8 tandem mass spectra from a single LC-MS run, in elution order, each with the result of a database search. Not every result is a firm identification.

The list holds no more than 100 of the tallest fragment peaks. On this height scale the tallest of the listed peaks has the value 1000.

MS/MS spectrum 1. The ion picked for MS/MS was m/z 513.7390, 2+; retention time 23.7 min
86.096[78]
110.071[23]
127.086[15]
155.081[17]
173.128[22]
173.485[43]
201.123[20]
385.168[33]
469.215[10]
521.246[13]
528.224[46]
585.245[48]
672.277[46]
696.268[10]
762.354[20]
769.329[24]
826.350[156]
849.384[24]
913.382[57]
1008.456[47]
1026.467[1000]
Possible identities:
* LSGPSGPGHM(ox)A: very strong, 99%
PTMs: oxidation on M10; Calculated monoisotopic mass: 1025.4600 Da
Ions assigned: imm L/I at 86.096, imm H at 110.071, a2 at 173.128, b2 at 201.123, y8 2+ at 385.168, b10 2+ at 469.215, y6-CH4SO at 521.246, y5 at 528.224, y6 at 585.245, y7 at 672.277, y9-CH4SO at 762.354, y8 at 769.329, y9 at 826.350, y10-CH4SO at 849.384, y10 at 913.382, p at 1026.467

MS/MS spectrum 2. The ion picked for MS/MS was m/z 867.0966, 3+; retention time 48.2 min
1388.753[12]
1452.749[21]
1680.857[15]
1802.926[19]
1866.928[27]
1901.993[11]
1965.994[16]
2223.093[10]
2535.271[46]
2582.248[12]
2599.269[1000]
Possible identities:
* FTQEQVADIDGQYAM(ox)TRAQRVR: weak, 60%
* something unlisted: weak, 40%
Ions assigned: y12-CH4SO at 1388.753, y12 at 1452.749, y14 at 1680.857, y16-CH4SO at 1802.926, y16 at 1866.928, y17-CH4SO at 1901.993, y17 at 1965.994, y19 at 2223.093, p at 2599.269

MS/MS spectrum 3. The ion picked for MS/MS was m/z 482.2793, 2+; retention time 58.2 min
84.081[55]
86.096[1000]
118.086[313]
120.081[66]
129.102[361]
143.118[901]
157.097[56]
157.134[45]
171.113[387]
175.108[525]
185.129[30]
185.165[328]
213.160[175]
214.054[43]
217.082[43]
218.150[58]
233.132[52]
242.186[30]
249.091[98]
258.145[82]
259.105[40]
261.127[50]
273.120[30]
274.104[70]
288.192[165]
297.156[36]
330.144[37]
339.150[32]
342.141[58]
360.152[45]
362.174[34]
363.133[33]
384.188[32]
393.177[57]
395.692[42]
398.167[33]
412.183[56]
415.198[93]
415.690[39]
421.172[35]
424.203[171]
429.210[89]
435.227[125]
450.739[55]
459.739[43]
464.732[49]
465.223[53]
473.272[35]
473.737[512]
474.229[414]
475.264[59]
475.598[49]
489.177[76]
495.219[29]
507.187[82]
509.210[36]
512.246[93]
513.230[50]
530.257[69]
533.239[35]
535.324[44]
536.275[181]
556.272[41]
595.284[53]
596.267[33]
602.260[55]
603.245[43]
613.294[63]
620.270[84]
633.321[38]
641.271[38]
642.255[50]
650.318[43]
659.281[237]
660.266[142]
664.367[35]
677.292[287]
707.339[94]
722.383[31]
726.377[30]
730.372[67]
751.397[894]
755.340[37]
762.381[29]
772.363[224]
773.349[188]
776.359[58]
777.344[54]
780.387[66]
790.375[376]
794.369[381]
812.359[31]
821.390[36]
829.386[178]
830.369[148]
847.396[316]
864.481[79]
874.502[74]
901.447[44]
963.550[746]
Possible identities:
* VISEGFLKA: very strong, 99%
PTMs: none; Calculated monoisotopic mass: 962.5437 Da
Ions assigned: imm K-NH3 at 84.081, imm L/I at 86.096, imm F at 120.081, a2 at 185.165, b2 at 213.160, y2 at 218.150, int. SEG at 274.104, int. SEGF at 421.172, p-H2O 2+ at 473.272, y5 at 535.324, b6 at 633.321, y6 at 664.367, y7 at 751.397, y8 at 864.481, b8 at 874.502, p at 963.550
Probably mixed in: GLSGNTM(ox)LGV, 2+, precursor 482.74. Ions: y1 at 118.086, b2 at 171.113, y2 at 175.108, b3 at 258.145, y3 at 288.192, b5 at 429.210, y4 at 435.227, b6 at 530.257, y5 at 536.275, y6 at 650.318, b7 at 677.292, y7 at 707.339, b8 at 790.375, y8 at 794.369, b9 at 847.396

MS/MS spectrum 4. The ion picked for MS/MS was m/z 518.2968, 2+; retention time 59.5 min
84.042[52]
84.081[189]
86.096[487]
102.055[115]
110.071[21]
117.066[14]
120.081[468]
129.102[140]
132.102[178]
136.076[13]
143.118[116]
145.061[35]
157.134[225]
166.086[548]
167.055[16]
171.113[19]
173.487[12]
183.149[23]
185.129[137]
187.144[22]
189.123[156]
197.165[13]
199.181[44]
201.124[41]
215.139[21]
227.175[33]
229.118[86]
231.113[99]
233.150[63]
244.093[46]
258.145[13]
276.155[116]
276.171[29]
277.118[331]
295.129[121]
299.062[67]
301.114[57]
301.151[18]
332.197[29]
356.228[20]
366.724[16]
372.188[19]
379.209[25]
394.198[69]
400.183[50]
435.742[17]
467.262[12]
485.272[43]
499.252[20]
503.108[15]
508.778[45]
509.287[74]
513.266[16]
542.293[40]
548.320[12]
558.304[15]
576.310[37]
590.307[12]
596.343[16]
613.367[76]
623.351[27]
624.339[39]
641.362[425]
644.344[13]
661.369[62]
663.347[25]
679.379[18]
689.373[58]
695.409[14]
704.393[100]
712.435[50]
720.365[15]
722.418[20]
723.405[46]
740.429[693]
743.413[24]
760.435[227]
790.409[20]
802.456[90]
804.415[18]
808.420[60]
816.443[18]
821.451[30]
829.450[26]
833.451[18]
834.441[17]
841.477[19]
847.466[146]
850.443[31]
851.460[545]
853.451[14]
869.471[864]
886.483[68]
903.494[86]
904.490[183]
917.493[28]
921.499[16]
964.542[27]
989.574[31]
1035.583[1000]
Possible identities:
* ALFKNSVSGI: very strong, 99%
PTMs: none; Calculated monoisotopic mass: 1034.5760 Da
Ions assigned: imm K-NH3 at 84.081, imm L/I at 86.096, imm F at 120.081, y1 at 132.102, a2 at 157.134, y2-H2O at 171.113, b2 at 185.129, y2 at 189.123, y3-H2O at 258.145, y3 at 276.155, int. NSV at 301.151, b3 at 332.197, p-H2O 2+ at 509.287, b6-NH3 at 644.344, b6 at 661.369, y7 at 704.393, b7-NH3 at 743.413, b7 at 760.435, b8-H2O at 829.450, y8-H2O at 833.451, y8-NH3 at 834.441, b8 at 847.466, y8 at 851.460, b9-H2O at 886.483, b9 at 904.490, y9 at 964.542, p at 1035.583
Probably mixed in: KLNEGVVEF, 2+, precursor 517.78. Ions: y1 at 166.086, y2 at 295.129, b3 at 356.228, y3 at 394.198, b4 at 485.272, b5 at 542.293, b6 at 641.362, b7 at 740.429, b8 at 869.471

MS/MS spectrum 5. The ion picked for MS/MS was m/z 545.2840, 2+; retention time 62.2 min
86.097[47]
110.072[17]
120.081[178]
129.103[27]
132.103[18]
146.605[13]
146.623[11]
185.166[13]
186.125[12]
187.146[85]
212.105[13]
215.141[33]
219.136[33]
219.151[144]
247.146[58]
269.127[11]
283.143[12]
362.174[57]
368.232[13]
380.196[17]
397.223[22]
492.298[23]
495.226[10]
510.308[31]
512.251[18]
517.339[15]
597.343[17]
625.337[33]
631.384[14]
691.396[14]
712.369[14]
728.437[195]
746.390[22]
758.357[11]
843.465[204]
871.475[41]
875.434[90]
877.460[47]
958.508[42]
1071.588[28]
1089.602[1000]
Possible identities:
* TLENYTHLV: moderate, 65%
* ITYNLHESI: very weak, 10%
* something unlisted: very weak, 25%
Another sequence also explains some of the peaks.
Ions assigned (first sequence): imm L/I at 86.097, imm H at 110.072, a2 at 187.146, b2 at 215.141, y3 at 368.232, y6 at 746.390, y7 at 875.434

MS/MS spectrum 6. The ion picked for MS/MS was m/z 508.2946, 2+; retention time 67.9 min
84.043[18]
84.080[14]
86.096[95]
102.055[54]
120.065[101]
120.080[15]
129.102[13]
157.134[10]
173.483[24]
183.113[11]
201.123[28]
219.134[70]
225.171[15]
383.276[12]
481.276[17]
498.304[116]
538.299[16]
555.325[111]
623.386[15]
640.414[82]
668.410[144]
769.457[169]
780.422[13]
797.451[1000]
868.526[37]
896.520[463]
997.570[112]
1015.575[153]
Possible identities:
* RLLDGLEVT: very strong, 99%
PTMs: none; Calculated monoisotopic mass: 1014.5710 Da
Ions assigned: imm E-H2O at 84.043, imm L/I at 86.096, y1-H2O at 102.055, y1 at 120.065, y2-H2O at 201.123, y2 at 219.134, b3 at 383.276, b4-NH3 at 481.276, b4 at 498.304, b5-NH3 at 538.299, b5 at 555.325, a6 at 640.414, b6 at 668.410, a7 at 769.457, b7-NH3 at 780.422, b7 at 797.451, a8 at 868.526, b8 at 896.520, p at 1015.575

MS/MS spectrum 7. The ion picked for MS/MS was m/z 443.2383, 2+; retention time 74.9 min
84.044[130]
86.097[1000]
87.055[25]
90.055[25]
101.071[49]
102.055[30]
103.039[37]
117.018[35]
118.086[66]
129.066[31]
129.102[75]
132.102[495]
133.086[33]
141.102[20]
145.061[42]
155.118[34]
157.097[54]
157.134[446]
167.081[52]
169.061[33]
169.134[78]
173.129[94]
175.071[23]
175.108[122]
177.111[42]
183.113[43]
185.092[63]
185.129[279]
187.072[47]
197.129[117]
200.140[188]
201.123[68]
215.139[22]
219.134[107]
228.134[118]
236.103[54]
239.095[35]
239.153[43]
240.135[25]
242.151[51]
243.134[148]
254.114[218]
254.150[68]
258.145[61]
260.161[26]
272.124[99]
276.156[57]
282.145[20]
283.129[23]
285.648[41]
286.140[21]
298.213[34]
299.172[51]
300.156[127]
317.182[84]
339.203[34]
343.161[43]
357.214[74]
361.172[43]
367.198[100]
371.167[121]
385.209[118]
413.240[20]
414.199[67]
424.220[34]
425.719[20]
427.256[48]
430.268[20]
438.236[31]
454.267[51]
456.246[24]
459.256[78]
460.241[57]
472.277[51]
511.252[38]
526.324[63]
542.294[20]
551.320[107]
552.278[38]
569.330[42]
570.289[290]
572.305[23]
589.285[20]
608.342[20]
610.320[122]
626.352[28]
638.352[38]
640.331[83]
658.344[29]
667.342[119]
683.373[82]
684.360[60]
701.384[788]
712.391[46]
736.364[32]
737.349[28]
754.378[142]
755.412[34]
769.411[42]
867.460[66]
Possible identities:
* NLADPVGSL: very strong, 99%
PTMs: none; Calculated monoisotopic mass: 884.4603 Da
Ions assigned: imm L/I at 86.097, a1 at 87.055, y1 at 132.102, a2 at 200.140, y2-H2O at 201.123, y2 at 219.134, b2 at 228.134, int. PVG at 254.150, y3-H2O at 258.145, y3 at 276.156, b3-NH3 at 282.145, b3 at 299.172, int. LAD at 300.156, y4-H2O at 357.214, b4 at 414.199, y5-H2O at 454.267, y5 at 472.277, b5 at 511.252, b6 at 610.320, y7-H2O at 640.331, y7 at 658.344, b7 at 667.342, b8-H2O at 736.364, b8-NH3 at 737.349, b8 at 754.378
Probably mixed in: ALIEVGEGV, 2+, precursor 443.75. Ions: y1 at 118.086, y2 at 175.108, b2 at 185.129, b3 at 298.213, y4 at 361.172, b4 at 427.256, y5 at 460.241, b5 at 526.324, y6 at 589.285, b7 at 712.391, b8 at 769.411

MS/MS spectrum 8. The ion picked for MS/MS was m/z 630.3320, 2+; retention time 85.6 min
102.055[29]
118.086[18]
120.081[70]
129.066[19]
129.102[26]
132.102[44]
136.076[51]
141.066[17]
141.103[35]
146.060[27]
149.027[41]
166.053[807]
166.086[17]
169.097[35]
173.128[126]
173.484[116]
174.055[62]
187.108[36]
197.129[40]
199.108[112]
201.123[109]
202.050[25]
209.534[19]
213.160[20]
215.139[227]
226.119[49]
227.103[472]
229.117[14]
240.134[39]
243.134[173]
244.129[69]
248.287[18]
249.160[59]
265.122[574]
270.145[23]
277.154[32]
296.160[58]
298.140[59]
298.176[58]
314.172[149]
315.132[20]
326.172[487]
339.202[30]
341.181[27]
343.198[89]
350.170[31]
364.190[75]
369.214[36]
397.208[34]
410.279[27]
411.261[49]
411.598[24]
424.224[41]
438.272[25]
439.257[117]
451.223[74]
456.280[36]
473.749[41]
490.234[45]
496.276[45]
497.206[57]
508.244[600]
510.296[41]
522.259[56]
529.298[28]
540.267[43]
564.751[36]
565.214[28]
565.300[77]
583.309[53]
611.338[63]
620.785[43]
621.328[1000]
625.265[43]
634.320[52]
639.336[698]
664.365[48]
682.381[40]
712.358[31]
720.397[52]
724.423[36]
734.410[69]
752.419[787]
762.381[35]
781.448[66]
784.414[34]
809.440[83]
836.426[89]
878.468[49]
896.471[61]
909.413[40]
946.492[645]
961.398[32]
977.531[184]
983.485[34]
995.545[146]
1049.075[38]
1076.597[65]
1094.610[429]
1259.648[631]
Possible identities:
* ELAPEVIGSVVM(ox): very strong, 99%
PTMs: oxidation on M12; Calculated monoisotopic mass: 1258.6479 Da
Ions assigned: a1 at 102.055, int. AP-CO at 141.103, y1 at 166.053, int. AP at 169.097, int. SV at 187.108, int. PE-CO at 199.108, y2-CH4SO at 201.123, int. VI at 213.160, a2 at 215.139, int. GSV-H2O at 226.119, int. PE at 227.103, int. EV at 229.117, b2 at 243.134, int. GSV at 244.129, y2 at 265.122, b3-H2O at 296.160, int. APE at 298.140, b3 at 314.172, int. PEV at 326.172, int. GSVV at 343.198, y3 at 364.190, int. APEV at 397.208, int. PEVI at 439.257, y4 at 451.223, y5-H2O at 490.234, int. PEVIG at 496.276, y5 at 508.244, b5-H2O at 522.259, b5 at 540.267, int. PEVIGS at 583.309, a6 at 611.338, y6 at 621.328, b6 at 639.336, y7 at 720.397, a7 at 724.423, b7-H2O at 734.410, b7 at 752.419, a8 at 781.448, b8 at 809.440, b9-H2O at 878.468, b9 at 896.471, y9 at 946.492, b10-H2O at 977.531, b10 at 995.545, b11-H2O at 1076.597, b11 at 1094.610, p at 1259.648

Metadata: Sample source (organism): Homo sapiens. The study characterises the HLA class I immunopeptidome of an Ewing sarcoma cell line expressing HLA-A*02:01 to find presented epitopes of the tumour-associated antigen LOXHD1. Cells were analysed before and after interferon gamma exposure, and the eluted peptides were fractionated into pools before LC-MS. Sample conditions: run type: fraction series; strain: SK-N-MC expressing HLA-A*02:01; material: cells; health: Ewing sarcoma; treatment: untreated; extract: HLA class I peptides (bb7.2 immunoprecipitation); fraction: 1. The spectra come from peptides that were not subjected to protease digestion. Run on Orbitrap Fusion.